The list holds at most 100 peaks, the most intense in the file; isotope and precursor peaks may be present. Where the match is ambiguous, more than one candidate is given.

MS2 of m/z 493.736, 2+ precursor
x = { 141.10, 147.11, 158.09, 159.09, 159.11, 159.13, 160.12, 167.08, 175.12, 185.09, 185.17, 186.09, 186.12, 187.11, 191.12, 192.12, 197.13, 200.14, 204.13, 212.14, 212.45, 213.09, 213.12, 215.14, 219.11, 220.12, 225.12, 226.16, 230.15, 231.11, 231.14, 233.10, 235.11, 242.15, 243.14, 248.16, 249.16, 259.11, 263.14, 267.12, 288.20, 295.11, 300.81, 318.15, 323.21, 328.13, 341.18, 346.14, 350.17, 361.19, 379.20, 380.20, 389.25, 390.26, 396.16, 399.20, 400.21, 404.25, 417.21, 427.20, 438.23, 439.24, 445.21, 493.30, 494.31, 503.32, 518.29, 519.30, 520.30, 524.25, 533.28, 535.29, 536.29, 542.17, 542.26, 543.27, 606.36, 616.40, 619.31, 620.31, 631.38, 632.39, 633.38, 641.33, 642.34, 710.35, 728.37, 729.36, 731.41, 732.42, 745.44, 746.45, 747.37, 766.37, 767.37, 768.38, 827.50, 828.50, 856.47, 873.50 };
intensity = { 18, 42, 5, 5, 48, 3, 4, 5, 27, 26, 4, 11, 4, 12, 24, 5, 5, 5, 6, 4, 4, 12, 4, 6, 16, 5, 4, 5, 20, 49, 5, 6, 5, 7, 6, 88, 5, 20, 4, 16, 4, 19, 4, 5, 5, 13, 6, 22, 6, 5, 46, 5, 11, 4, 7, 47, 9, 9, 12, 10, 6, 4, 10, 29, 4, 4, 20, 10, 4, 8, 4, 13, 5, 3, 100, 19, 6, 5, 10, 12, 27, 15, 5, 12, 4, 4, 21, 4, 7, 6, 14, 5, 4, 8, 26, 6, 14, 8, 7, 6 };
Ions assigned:
- 147.11: y1 +K
- 248.16: y2 +T
- 379.20: y3 +M
- 542.26: y4 +Y
- 641.33: y5 +V
- 728.37: y6 +S
- 259.11: b2 +(pyro)-EF
- 346.14: b3 +S
- 445.21: b4 +V
- 230.15: y2-H2O
- 361.19: y3-H2O
- 524.25: y4-H2O
- 710.35: y6-H2O
- 328.13: b3-H2O
- 427.20: b4-H2O
- 231.11: a2
- 318.15: a3
- 417.21: a4
- 159.11: internal-SV-CO
- 187.11: internal-SV
- 233.10: internal-MT
- 235.11: internal-FS
- 263.14: internal-VY
- 267.12: internal-YM-CO
- 295.11: internal-YM
- 350.17: internal-SVY
- 396.16: internal-YMT
- 160.12: internal-SV-CO isotope
- 249.16: y2 isotope
- 380.20: y3 isotope
- 543.27: y4 isotope
- 642.34: y5 isotope
Suggested sequence: (pyro)-EFSVYMTK
Match probability: 0.75
Runners-up: none of these, 0.25
Measured neutral mass: 985.457 Da

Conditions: Sample source (organism): Rattus norvegicus. The study asks how long-term dietary disulfiram changes the liver proteome in relation to its anti-obesity effects. Male Sprague-Dawley rats were fed standard diet alone or supplemented with a low or high dose of disulfiram for 12 weeks (8 per group). Livers were analysed by label-free proteomics. The sample: strain: Sprague-Dawley; material: liver; treatment: none (standard diet alone); dose: 0 mg/kg body weight; medium: standard diet; time: 12 weeks. The protease here was trypsin. Spectra from Q Exactive, fragmentation method HCD.